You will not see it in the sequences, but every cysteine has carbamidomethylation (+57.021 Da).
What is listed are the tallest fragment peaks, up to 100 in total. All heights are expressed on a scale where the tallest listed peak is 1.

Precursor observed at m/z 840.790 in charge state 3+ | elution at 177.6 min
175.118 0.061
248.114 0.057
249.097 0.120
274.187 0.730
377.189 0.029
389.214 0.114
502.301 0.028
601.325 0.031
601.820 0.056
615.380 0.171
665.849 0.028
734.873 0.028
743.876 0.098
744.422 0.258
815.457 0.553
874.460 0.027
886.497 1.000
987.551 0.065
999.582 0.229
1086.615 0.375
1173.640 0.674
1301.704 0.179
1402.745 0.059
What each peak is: y1+ (175.118), y2+ (274.187), y3+ (389.214), y4+ (502.301), y5+ (615.380), y6+ (744.422), y7+ (815.457), y8+ (886.497), y9+ (999.582), y10+ (1086.615), y11+ (1173.640), y12+ (1301.704), y13+ (1402.745), b2-H2O+ (248.114), b2-NH3+ (249.097), b3-NH3+ (377.189), b8-NH3+ (874.460), b9-NH3+ (987.551), b11-H2O++ (601.325), b11-NH3++ (601.820), b12-NH3++ (665.849)
Potential peptides:
1) QHKPVVMALNTQSSIAAELIDVR	almost certain, 99%
Bond coverage: 13 of 22
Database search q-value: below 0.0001
Species: Pseudomonas putida
Precursor neutral mass: 2519.348 Da
Order taken from the database: Q1-N10

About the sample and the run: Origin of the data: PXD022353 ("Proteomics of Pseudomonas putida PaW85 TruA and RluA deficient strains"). Origin (species): Pseudomonas putida KT2440. Conditions of this sample: strain: PaW85 (KT2440 isogenic); material: whole cells; genotype: rluA deletion; medium: M9 glucose + casamino acids; time: mid-log phase. The proteins were cleaved with trypsin. Acquired on LTQ Orbitrap XL.